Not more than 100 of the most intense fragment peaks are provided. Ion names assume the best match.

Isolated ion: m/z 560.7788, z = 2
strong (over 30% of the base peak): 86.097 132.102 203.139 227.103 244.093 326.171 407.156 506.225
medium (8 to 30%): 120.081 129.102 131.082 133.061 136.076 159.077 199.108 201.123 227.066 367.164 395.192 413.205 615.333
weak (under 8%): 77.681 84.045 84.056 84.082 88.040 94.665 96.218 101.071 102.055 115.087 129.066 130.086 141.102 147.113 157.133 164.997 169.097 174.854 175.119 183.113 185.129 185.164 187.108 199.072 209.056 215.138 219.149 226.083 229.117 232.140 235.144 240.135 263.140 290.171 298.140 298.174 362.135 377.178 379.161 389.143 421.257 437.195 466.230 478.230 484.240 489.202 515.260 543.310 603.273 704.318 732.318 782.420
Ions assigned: imm. E-H2O (84.045); imm. L/I (86.097); a1 (88.040); imm. Q (101.071); imm. E (102.055); SA-CO internal (131.082); y1 (132.102); imm. Y (136.076); SA internal (159.077); VS-H2O internal (169.097); y2-H2O (185.129); VS internal (187.108); PE-CO internal (199.108); EV-CO internal (201.123); y2 (203.139); b2-H2O (226.083); b2-NH3 (227.066); PE internal (227.103); EV internal (229.117); YV-CO internal (235.144); b2 (244.093); YV internal (263.140); y3 (290.171); VPE internal (326.171); a3 (379.161); b3-H2O (389.143); b3 (407.156); PEVS internal (413.205); a4 (478.230); PEVSA internal (484.240); b4-NH3 (489.202); b4 (506.225); b5 (603.273); y6 (615.333); b6 (732.318)
Proposed peptide: DQYVPEVSAL
Probability correct: 0.99
PTMs: none | Theoretical neutral mass: 1119.5448 Da | Precursor mass error: -1.6 ppm | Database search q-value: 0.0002 | Organism: Verticillium dahliae | Neutral mass: 1119.543 Da | Order not shown by the fragments: D1-Q2

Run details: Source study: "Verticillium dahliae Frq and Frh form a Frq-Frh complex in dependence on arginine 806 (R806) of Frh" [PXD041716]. Derived from Verticillium dahliae JR2. Conditions of this sample: strain: JR2; material: mycelium; medium: simulated xylem medium; time: 2 days; extract: GFP pull-down eluate. The peptides result from digestion with trypsin. Instrument of acquisition: Q Exactive HF. Charge deconvolution was applied to those fragments whose charge was readable.